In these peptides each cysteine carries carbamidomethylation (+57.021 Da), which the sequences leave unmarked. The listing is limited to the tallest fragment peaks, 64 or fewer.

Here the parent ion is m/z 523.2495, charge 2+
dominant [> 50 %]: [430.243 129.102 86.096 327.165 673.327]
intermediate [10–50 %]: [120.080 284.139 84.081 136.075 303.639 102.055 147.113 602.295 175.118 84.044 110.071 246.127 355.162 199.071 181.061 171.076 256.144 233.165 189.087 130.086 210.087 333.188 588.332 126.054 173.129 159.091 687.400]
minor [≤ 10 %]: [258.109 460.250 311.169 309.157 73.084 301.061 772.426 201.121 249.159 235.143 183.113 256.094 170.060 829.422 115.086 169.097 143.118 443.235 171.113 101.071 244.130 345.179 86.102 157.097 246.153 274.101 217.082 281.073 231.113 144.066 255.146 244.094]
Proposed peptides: {"ESGVAGDPWK": "secure"}
Mods: none; Chemical formula: C46H68N12O16; Calculated monoisotopic mass: 1044.4876 Da; Precursor mass error: -3.0 ppm; Matched intensity: 43%; Bond coverage: 7 of 9; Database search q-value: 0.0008
Explained peaks: {"147.113": "y_1+", "333.188": "y_2+", "430.243": "y_3+", "602.295": "y_5+", "673.327": "y_6+", "829.422": "y_8+", "217.082": "b_2+", "274.101": "b_3+", "129.102": "y_1-H2O+", "130.086": "y_1-NH3+", "199.071": "b_2-H2O+", "256.094": "b_3-H2O+", "355.162": "b_4-H2O+", "102.055": "a_1+", "189.087": "a_2+", "244.094": "internal-AGD", "244.130": "internal-SGV", "84.044": "imm. E-H2O", "84.081": "imm. K-NH3", "159.091": "imm. W"}

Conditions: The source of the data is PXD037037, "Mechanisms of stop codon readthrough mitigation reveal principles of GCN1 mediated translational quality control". Species listed for the study: Caenorhabditis elegans and Homo sapiens. Protein digestion was performed with trypsin. Spectra from Q Exactive HF, fragmentation method HCD.